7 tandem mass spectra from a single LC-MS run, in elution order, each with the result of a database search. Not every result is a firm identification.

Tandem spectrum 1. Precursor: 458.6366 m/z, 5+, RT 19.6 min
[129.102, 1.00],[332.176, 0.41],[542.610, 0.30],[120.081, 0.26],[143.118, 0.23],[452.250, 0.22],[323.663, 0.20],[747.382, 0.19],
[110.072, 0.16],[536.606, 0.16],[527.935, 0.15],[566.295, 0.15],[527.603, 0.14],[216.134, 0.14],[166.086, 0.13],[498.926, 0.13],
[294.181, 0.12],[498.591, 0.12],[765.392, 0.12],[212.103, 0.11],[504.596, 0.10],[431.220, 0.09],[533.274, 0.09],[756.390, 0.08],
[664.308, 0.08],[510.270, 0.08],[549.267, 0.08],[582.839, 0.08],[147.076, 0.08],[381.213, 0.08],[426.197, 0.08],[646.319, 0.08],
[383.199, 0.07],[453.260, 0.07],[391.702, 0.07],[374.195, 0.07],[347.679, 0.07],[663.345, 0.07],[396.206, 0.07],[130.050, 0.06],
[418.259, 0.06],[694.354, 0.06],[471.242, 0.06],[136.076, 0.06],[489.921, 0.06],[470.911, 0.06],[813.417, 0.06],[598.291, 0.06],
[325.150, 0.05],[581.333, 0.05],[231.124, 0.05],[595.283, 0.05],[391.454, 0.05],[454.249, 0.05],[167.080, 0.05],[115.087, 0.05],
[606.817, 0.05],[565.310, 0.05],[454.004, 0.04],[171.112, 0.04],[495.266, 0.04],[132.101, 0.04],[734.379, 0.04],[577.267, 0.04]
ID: GIKHEEAPGHRPTTNPNASKF via the M+1 peak
Reliability: 99%
Other candidates: none in contention
PTMs: none
Annotated peaks: 166.09 (y1) | 294.18 (y2) | 381.21 (y3) | 452.25 (y4) | 566.30 (y5) | 663.35 (y6) | 332.18 (y6^2+) | 171.11 (b2) | 565.31 (b5) | 694.35 (b6) | 347.68 (b6^2+) | 765.39 (b7) | 383.20 (b7^2+) | 606.82 (b11^2+) | 470.91 (b13^3+) | 756.39 (b14^2+) | 504.60 (b14^3+) | 813.42 (b15^2+) | 542.61 (b15^3+) | 549.27 (y5-NH3) | 646.32 (y6-NH3) | 323.66 (y6-NH3^2+) | 418.26 (b4-H2O) | 747.38 (b7-H2O) | 374.20 (b7-H2O^2+) | 143.12 (a2) | 212.10 (int. NP) | 216.13 (int. SK) | 110.07 (imm(H)) | 120.08 (imm(F)) | 471.24 (b13^3+ isotope)

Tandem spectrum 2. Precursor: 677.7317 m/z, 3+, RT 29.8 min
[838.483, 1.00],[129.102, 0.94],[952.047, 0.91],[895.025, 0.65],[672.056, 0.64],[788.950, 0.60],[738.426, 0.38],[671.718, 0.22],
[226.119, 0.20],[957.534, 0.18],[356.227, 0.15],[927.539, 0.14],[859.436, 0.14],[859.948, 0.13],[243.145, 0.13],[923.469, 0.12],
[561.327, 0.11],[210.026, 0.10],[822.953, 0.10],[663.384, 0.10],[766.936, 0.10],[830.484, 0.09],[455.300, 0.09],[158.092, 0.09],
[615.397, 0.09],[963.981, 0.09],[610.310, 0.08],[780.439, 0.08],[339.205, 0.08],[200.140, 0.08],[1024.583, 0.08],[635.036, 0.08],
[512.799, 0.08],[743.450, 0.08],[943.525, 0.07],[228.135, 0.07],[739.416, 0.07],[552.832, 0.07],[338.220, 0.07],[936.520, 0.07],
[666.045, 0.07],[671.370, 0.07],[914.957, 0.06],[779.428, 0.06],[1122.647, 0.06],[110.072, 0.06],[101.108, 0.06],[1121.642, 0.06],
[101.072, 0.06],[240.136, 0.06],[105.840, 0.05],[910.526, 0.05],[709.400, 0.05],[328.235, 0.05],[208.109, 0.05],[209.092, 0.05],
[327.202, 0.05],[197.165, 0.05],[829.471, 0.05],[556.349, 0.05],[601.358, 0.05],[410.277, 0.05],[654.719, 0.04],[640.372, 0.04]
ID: KNIVTPRTPPPSQGKGR[Dimethyl]GL
Reliability: 65%
Other candidates: KNIVTPRTPPPSQGK[Dimethyl]GRGL (prob. 15%)
Localization is not certain.
Annotated peaks, assuming the first: 615.40 (y6) | 743.45 (y7) | 830.48 (y8) | 927.54 (y9) | 1024.58 (y10) | 512.80 (y10^2+) | 1121.64 (y11) | 561.33 (y11^2+) | 738.43 (y14^2+) | 788.95 (y15^2+) | 838.48 (y16^2+) | 895.03 (y17^2+) | 952.05 (y18^2+) | 635.04 (y18^3+) | 243.15 (b2) | 356.23 (b3) | 455.30 (b4) | 556.35 (b5) | 327.20 (b6^2+) | 552.83 (b10^2+) | 601.36 (b11^2+) | 780.44 (y15-NH3^2+) | 829.47 (y16-H2O^2+) | 943.53 (y18-NH3^2+) | 226.12 (b2-NH3) | 338.22 (b3-H2O) | 339.21 (b3-NH3) | 101.11 (a1) | 328.24 (a3) | 672.06 (precursor-NH3^3+) | 200.14 (int. NI-CO) | 228.14 (int. NI) | 101.07 (imm(Q)) | 1122.65 (y11 isotope)

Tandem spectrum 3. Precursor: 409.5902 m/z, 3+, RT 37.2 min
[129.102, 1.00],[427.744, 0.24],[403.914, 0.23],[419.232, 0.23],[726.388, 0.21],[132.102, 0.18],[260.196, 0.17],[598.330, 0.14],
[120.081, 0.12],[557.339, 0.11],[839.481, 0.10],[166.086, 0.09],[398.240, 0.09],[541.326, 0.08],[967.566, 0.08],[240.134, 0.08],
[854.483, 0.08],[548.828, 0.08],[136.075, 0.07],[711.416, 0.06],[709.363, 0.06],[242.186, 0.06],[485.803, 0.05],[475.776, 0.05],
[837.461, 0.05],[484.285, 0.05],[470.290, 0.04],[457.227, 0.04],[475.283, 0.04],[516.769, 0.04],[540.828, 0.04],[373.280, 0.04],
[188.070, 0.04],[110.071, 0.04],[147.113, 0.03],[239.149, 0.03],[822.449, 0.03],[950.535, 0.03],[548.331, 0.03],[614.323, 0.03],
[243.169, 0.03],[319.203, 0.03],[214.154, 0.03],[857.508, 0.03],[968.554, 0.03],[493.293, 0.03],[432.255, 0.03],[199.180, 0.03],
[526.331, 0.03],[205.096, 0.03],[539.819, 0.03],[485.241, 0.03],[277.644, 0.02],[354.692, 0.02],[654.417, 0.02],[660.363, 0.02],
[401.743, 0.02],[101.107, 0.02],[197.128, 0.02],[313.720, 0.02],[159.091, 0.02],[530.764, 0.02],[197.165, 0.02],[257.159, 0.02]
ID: KQIVRNDIKL
Reliability: 99%
Other candidates: none in contention
PTMs: none | Precursor error: -1.5 ppm
Annotated peaks: 132.10 (y1) | 260.20 (y2) | 373.28 (y3) | 857.51 (y7) | 485.80 (y8^2+) | 257.16 (b2) | 854.48 (b7) | 427.74 (b7^2+) | 967.57 (b8) | 484.29 (b8^2+) | 548.33 (b9^2+) | 242.19 (y2-H2O) | 243.17 (y2-NH3) | 470.29 (y4-H2O) | 540.83 (y9-H2O^2+) | 541.33 (y9-NH3^2+) | 239.15 (b2-H2O) | 240.13 (b2-NH3) | 120.08 (b2-H2O^2+) | 837.46 (b7-NH3) | 419.23 (b7-NH3^2+) | 950.54 (b8-NH3) | 475.28 (b8-H2O^2+) | 475.78 (b8-NH3^2+) | 539.82 (b9-NH3^2+) | 101.11 (a1) | 403.91 (precursor-NH3^3+) | 485.24 (int. VRND)

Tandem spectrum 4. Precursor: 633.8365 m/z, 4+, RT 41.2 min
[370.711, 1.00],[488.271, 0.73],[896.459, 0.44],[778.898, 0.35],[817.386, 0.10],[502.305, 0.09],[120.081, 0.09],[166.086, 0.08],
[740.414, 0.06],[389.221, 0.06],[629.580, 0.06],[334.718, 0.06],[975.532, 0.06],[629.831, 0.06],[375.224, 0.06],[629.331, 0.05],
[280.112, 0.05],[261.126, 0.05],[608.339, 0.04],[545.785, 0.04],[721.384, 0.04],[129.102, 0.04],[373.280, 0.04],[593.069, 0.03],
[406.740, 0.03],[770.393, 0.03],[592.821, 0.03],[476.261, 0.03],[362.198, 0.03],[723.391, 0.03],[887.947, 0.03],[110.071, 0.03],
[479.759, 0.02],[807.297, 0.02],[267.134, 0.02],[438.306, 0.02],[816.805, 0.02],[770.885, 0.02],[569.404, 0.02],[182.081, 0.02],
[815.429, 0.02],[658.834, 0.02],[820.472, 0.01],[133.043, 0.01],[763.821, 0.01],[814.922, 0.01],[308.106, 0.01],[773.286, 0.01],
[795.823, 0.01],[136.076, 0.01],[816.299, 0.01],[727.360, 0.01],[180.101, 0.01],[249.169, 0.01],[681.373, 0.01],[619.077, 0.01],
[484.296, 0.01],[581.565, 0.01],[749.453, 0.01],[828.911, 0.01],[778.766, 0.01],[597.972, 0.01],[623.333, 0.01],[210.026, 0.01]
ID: RLARQDPQLHPEDPERRAAIY via the M+1 peak
Reliability: 90%
Other candidates: none in contention
PTMs: none
Annotated peaks: 182.08 (y1) | 375.22 (y6^2+) | 975.53 (y8) | 488.27 (y8^2+) | 545.79 (y9^2+) | 658.83 (y11^2+) | 727.36 (y12^2+) | 896.46 (y15^2+) | 597.97 (y15^3+) | 249.17 (b4^2+) | 740.41 (b6) | 370.71 (b6^2+) | 608.34 (b10^2+) | 721.38 (b12^2+) | 778.90 (b13^2+) | 479.76 (y8-NH3^2+) | 887.95 (y15-NH3^2+) | 723.39 (b6-NH3) | 362.20 (b6-NH3^2+) | 770.39 (b13-NH3^2+) | 629.33 (precursor-NH3^4+) | 476.26 (int. PQLH) | 681.37 (int. PERRAA) | 110.07 (imm(H)) | 136.08 (imm(Y)) | 629.58 (precursor-NH3^4+ isotope) | 629.83 (precursor-NH3^4+ 2nd isotope)

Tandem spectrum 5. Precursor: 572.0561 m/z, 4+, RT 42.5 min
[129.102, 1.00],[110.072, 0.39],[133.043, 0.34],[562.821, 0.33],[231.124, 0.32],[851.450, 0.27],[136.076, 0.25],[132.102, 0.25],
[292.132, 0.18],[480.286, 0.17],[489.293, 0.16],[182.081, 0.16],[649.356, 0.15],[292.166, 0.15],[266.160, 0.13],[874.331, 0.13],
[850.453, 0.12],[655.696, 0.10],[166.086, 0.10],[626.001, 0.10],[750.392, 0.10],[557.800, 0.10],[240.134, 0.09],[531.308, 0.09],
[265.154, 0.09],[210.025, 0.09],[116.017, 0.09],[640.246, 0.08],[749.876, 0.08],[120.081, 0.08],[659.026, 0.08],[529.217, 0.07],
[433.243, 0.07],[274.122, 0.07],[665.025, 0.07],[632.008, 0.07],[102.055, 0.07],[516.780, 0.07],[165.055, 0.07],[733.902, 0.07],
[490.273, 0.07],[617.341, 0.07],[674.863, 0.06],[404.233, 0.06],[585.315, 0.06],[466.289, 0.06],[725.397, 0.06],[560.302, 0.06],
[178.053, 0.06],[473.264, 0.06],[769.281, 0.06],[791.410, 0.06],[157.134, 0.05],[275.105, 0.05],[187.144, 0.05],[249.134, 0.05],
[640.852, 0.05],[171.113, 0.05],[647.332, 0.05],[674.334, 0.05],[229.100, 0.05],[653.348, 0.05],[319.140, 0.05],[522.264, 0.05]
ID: TPEKIKGGIHTADTKTAGSVC[Carbamidomethyl]L via the M+1 peak
Reliability: 90%
Other candidates: none in contention
PTMs: carbamidomethylation on C21
Annotated peaks: 132.10 (y1) | 292.13 (y2) | 531.31 (b10^2+) | 617.34 (b12^2+) | 674.86 (b13^2+) | 725.40 (b14^2+) | 560.30 (b16^3+) | 632.01 (b19^3+) | 665.03 (b20^3+) | 274.12 (y2-H2O) | 171.11 (a2) | 102.06 (imm(E)) | 110.07 (imm(H)) | 133.04 (imm(C(cam)))

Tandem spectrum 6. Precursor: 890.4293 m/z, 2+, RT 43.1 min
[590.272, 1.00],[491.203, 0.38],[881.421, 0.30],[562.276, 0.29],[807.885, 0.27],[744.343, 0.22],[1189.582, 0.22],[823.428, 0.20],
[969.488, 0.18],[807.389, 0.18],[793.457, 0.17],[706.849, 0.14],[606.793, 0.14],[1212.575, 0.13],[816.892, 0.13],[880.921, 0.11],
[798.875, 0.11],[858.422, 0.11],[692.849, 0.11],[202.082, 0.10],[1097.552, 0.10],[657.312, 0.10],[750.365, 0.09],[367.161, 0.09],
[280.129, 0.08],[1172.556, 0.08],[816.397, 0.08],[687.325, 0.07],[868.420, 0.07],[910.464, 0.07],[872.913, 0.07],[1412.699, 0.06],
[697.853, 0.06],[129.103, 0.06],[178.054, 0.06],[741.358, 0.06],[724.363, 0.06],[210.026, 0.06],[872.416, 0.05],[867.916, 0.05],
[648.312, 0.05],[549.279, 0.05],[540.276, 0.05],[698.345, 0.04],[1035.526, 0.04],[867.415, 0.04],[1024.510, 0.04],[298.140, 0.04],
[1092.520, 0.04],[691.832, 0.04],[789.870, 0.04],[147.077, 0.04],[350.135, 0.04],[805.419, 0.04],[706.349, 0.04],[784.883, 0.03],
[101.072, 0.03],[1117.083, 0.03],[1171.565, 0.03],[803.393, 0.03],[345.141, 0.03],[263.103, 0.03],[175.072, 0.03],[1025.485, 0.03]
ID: SSC[Carbamidomethyl]RVPGPKQDTVSNF via the M+1 peak
Reliability: 99%
Other candidates: none in contention
PTMs: carbamidomethylation on C3
Annotated peaks: 280.13 (y2) | 367.16 (y3) | 1092.52 (y10) | 1189.58 (y11) | 175.07 (b2) | 491.20 (b4) | 590.27 (b5) | 687.33 (b6) | 744.34 (b7) | 969.49 (b9) | 1097.55 (b10) | 549.28 (b10^2+) | 1212.58 (b11) | 606.79 (b11^2+) | 657.31 (b12^2+) | 1412.70 (b13) | 706.85 (b13^2+) | 750.37 (b14^2+) | 807.39 (b15^2+) | 263.10 (y2-NH3) | 350.14 (y3-NH3) | 1171.57 (y11-H2O) | 1172.56 (y11-NH3) | 540.28 (b10-H2O^2+) | 648.31 (b12-H2O^2+) | 697.85 (b13-H2O^2+) | 698.35 (b13-NH3^2+) | 741.36 (b14-H2O^2+) | 798.88 (b15-NH3^2+) | 147.08 (a2) | 562.28 (a5) | 880.92 (precursor-H2O^2+) | 881.42 (precursor-NH3^2+) | 202.08 (int. SN) | 345.14 (int. QDT) | 101.07 (imm(Q)) | 807.89 (b15^2+ isotope)

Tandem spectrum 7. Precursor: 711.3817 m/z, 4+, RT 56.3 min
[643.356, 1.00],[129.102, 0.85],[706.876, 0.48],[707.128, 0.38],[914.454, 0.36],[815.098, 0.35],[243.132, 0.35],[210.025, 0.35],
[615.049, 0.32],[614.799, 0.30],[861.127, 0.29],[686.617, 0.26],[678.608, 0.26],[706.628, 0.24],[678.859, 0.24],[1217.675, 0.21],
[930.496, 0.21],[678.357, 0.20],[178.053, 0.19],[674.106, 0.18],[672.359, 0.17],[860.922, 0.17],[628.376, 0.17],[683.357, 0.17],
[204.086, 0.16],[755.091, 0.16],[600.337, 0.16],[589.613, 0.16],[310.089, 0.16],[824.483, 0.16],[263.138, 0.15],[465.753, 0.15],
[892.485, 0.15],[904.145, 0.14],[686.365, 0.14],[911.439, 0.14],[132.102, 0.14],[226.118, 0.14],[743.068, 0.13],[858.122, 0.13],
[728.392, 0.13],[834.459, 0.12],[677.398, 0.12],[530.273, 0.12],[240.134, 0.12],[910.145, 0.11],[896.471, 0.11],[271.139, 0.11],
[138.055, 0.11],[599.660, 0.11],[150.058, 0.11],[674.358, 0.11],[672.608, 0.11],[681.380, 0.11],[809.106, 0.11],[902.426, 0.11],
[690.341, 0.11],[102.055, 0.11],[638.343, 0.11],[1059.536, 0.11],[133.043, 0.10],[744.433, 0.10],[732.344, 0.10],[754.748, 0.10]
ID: VGNKTDLADKRQITIEEGEQRAKEL via the M+1 peak
Reliability: 85%
Other candidates: none in contention
PTMs: none
Annotated peaks: 132.10 (y1) | 744.43 (y6) | 930.50 (y8) | 465.75 (y8^2+) | 1059.54 (y9) | 530.27 (y9^2+) | 643.36 (y16^3+) | 743.07 (y19^3+) | 815.10 (y21^3+) | 686.37 (y24^4+) | 271.14 (b3) | 728.39 (b7) | 914.45 (b9) | 861.13 (b23^3+) | 904.15 (b24^3+) | 243.13 (y2-H2O) | 129.10 (a2) | 706.63 (precursor-H2O^4+) | 706.88 (precursor-NH3^4+) | 102.06 (imm(E)) | 686.62 (y24^4+ isotope) | 707.13 (precursor-NH3^4+ isotope)

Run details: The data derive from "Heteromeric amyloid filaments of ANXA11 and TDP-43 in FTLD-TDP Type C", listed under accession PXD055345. The sample was obtained from Homo sapiens. The sample: material: prefrontal cortex, sarkosyl-insoluble filament extract; clinical group: FTLD-TDP type C; extract: sarkosyl-insoluble, chymotrypsin digest; fraction: 3. Proteins were digested with chymotrypsin. The spectra come from Q Exactive Plus, and fragmentation was by HCD.